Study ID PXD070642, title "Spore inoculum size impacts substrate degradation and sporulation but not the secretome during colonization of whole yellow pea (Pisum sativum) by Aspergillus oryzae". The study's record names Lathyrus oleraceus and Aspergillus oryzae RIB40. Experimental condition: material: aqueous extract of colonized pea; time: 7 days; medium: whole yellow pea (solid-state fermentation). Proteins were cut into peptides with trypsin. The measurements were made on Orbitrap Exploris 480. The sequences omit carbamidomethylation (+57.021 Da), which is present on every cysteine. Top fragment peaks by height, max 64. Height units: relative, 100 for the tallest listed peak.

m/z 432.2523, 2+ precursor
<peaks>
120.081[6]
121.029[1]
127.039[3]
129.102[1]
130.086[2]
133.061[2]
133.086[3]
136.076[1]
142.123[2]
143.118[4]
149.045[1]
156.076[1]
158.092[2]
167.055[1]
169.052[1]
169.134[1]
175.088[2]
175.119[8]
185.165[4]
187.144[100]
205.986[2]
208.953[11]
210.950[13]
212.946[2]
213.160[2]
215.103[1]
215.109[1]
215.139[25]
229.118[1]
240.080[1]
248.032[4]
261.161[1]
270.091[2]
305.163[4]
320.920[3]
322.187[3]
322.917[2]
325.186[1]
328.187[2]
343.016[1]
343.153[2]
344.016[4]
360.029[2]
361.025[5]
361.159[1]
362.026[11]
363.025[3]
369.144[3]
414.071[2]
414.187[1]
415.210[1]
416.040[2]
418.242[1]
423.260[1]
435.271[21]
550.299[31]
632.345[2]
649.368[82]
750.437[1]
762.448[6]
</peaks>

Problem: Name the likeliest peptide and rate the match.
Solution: TLVDLFR, 99%

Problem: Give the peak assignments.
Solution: 187.144 is a2, 649.368 is y5, 550.299 is y4, 215.139 is b2, 435.271 is y3, 175.119 is y1, 120.081 is Imm-F, 762.448 is y6, 185.165 is int LV-CO, 305.163 is y2-NH3, 322.187 is y2, 328.187 is int LVD, 632.345 is y5-NH3, 213.160 is int LV, 158.092 is y1-NH3, 215.103 is int VD, 418.242 is y3-NH3, 229.118 is int DL, 261.161 is int LF, 325.186 is y5 2+

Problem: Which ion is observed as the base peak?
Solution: You are looking at a2 at m/z 187.144, which corresponds to the first 2 residues (TL), charge 1+, minus CO.

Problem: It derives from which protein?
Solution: Glucoamylase (glaA, P36914, Aspergillus oryzae), residues 89 to 95.

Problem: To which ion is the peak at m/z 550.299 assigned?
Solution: m/z 550.299 is assigned as y4, that is, the last 4 residues (DLFR), charge 1+.